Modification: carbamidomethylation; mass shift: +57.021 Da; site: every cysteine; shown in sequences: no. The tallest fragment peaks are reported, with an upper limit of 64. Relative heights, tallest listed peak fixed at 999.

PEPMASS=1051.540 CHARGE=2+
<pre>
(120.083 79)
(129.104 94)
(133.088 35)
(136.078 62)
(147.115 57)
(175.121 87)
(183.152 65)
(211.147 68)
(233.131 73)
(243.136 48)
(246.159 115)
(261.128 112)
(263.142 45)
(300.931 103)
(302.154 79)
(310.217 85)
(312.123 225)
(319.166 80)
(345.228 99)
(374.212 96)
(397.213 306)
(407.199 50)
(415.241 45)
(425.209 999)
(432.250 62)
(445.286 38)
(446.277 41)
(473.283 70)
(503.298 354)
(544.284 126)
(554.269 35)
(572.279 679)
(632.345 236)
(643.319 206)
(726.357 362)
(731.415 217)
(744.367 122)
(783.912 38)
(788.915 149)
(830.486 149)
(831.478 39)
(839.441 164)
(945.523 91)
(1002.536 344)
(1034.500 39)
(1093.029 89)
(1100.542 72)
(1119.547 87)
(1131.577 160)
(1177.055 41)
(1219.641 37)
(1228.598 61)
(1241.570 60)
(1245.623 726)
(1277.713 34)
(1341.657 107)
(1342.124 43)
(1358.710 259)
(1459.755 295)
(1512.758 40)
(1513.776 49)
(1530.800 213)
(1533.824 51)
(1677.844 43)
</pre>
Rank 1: [-17.0265]-QAELFATINEGDVVEGTVAR - 99%
PTMs: cyclisation to pyroglutamate on the N-terminus
Molecular formula: C91H144N24O33
Monoisotopic mass: 2101.0328 Da
Share of listed intensity explained: 75%
Protein's organism: Brochothrix thermosphacta
Precursor neutral mass: 2101.065 Da
Peaks accounted for:
  175.121 y(1)
  246.159 y(2)
  345.228 y(3)
  446.277 y(4)
  503.298 y(5)
  632.345 y(6)
  731.415 y(7)
  830.486 y(8)
  1002.536 y(10)
  1131.577 y(11)
  1245.623 y(12)
  1358.710 y(13)
  1459.755 y(14)
  1530.800 y(15)
  839.441 y(16)²⁺
  312.123 b(3)
  425.209 b(4)
  572.279 b(5)
  643.319 b(6)
  744.367 b(7)
  1100.542 b(10)
  1228.598 y(12)-NH3
  1513.776 y(15)-NH3
  407.199 b(4)-H2O
  554.269 b(5)-H2O
  726.357 b(7)-H2O
  397.213 a(4)
  544.284 a(5)
  243.136 internal EL
  120.083 immonium F

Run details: Digestion protease: trypsin. Fragmentation: HCD; instrument: Q Exactive HF-X.